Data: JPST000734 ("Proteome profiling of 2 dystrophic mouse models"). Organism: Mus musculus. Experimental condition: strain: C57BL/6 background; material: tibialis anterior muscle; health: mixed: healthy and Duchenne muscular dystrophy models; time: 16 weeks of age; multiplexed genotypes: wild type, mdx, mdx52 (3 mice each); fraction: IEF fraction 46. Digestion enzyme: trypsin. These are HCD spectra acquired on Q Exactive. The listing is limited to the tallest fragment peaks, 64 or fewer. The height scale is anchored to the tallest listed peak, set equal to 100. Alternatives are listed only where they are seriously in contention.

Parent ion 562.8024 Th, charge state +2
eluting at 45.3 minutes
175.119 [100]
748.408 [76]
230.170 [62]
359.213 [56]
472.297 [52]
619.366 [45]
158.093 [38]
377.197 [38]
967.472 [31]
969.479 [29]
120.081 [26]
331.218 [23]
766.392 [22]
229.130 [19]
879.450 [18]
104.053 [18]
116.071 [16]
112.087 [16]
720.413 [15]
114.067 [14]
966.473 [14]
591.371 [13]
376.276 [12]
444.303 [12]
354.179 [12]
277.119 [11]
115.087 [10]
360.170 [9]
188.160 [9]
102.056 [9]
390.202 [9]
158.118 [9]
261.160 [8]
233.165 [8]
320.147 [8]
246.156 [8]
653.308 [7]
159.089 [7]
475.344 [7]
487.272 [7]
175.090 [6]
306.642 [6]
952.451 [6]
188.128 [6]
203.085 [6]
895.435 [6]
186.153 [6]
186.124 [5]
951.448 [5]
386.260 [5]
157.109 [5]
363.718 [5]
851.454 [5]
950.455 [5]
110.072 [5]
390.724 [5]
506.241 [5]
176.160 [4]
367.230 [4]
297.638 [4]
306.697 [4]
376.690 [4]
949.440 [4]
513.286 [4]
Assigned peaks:
- 175.12: y1 +R
- 246.16: y2 +A
- 377.20: y3 +M
- 506.24: y4 +E
- 653.31: y5 +F
- 766.39: y6 +L
- 359.21: b1 +(tmt)-E
- 472.30: b2 +L
- 619.37: b3 +F
- 748.41: b4 +E
- 879.45: b5 +M
- 157.11: y1-H2O
- 158.09: y1-NH3
- 229.13: y2-NH3
- 360.17: y3-NH3
- 331.22: a1
- 444.30: a2
- 591.37: a3
- 720.41: a4
- 851.45: a5
- 175.09: MA-CO internal
- 203.09: MA internal
- 233.17: LF-CO internal
- 261.16: LF internal
- 277.12: FE internal
- 390.20: LFE internal
- 102.06: E immonium
- 104.05: M immonium
- 112.09: R-NH3 immonium
- 120.08: F immonium
- 230.17: tag ion
Top hit: (tmt)-ELFEMAR
Match confidence: 99%
Chemical formula: C47[13C]4H82N11[15N]O14S
Calculated monoisotopic mass: 1123.5899 Da
Mass error: +0.3 ppm
Intensity explained: 73%
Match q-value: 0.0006
Protein match: 26S proteasome regulatory subunit 7 (Psmc2, P46471)
Residues: 259-265
Protein's organism: Mus musculus
Order taken from the database: none